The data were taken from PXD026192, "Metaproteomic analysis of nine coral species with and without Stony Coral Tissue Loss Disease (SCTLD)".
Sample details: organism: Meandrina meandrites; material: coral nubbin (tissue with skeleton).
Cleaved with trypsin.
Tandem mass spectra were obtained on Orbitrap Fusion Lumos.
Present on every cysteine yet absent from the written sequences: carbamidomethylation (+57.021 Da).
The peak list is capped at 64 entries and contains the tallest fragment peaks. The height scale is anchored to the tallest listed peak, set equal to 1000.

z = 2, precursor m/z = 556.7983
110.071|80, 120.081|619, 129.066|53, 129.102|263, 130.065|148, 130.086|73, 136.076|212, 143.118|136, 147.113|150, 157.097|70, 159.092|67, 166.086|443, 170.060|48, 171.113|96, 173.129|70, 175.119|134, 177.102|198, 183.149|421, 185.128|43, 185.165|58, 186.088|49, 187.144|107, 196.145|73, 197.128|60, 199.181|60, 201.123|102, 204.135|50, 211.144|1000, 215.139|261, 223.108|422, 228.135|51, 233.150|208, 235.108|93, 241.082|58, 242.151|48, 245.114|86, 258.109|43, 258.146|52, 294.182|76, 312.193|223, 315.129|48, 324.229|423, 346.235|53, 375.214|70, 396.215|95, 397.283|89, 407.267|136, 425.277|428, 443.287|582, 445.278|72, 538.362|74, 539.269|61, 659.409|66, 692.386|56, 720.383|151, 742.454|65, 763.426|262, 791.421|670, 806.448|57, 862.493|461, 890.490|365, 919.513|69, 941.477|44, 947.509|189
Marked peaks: y1 166.086, y2 223.108, b3 375.214, b6 720.383, b7 791.421, b7++ 396.215, b8 890.490, b9 947.509, a6 692.386, a7 763.426, a8 862.493, a9 919.513, int. AVG 228.135, F immonium 120.081
Leading candidate: FARPTFAVGF 99%
Modifications: none
Calculated mass: 1111.5815 Da
Error: +0.5 ppm
Cleavages seen: 5 of 9
Precursor neutral mass: 1111.582 Da
Cleavage: one end was not made by the enzyme
Stretches of unproven order: F1-R3, P4-F6